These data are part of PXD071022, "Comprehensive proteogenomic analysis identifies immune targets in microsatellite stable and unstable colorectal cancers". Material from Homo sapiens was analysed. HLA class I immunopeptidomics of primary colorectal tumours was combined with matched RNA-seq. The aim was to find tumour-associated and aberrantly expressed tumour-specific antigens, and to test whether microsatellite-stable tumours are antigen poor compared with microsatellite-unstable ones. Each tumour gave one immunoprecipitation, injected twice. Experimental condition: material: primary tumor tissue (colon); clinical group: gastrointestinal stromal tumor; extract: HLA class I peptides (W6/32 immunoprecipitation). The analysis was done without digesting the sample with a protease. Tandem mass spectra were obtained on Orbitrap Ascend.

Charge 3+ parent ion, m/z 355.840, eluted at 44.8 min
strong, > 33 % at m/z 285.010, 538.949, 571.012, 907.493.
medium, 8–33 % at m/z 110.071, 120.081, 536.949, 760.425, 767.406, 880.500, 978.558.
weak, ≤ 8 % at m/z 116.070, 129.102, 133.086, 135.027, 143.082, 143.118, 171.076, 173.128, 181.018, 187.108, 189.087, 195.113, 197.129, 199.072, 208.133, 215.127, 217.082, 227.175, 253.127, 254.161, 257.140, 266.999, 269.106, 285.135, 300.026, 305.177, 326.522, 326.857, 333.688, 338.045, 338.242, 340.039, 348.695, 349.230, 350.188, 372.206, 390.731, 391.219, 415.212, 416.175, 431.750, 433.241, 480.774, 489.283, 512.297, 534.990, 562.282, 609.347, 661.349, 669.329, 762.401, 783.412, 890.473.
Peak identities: y3+ (415.21); y4+ (562.28); y5+ (661.35); y6+ (762.40); b2+ (189.09); y1-H2O+ (129.10); b2-H2O+ (171.08); imm. H (110.07); imm. F (120.08)
Likeliest peptide: STDTVFHMK
Certainty: 0.90
Formula: C46H72N12O15S; Protein: Ubiquitin domain-containing protein 2 (UBTD2, Q8WUN7); Protein positions: 170-178; Taxon: Homo sapiens